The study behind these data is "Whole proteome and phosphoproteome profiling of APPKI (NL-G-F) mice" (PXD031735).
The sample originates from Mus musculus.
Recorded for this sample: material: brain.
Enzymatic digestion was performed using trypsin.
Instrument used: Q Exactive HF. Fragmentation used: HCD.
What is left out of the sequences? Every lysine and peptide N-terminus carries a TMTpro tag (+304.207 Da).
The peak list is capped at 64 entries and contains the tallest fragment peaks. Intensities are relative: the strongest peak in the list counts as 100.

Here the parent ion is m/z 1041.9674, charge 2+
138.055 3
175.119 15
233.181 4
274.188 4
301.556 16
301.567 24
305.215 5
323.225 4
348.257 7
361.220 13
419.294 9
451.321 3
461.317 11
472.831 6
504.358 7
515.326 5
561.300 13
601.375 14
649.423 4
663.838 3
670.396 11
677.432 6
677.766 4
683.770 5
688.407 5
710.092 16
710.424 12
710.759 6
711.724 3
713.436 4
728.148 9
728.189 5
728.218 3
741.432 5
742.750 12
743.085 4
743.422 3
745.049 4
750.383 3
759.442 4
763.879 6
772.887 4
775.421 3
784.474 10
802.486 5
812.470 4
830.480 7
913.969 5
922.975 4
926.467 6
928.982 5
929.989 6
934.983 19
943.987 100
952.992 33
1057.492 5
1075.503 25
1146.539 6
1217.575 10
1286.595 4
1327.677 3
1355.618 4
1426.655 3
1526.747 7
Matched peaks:
mz,ion
175.119,y1
274.188,y2
361.220,y3
561.300,y5
461.317,b1
1057.492,y11-H3PO4
1286.595,y14-H3PO4
515.326,b2-NH3
601.375,b3-H3PO4
688.407,b4-H3PO4
759.442,b5-H3PO4
830.480,b6-H3PO4
504.358,a2
305.215,whole tag
Call: RAS(+79.97)SAAPSGS(+79.97)GEAESVR - 0.40 or RAS(+79.97)SAAPS(+79.97)GSGEAESVR - 0.40 or RAS(+79.97)S(+79.97)AAPSGSGEAESVR - 0.15
The peaks do not settle the modification site.
Protein match: Pantothenate kinase 2, mitochondrial (Pank2, Q7M753)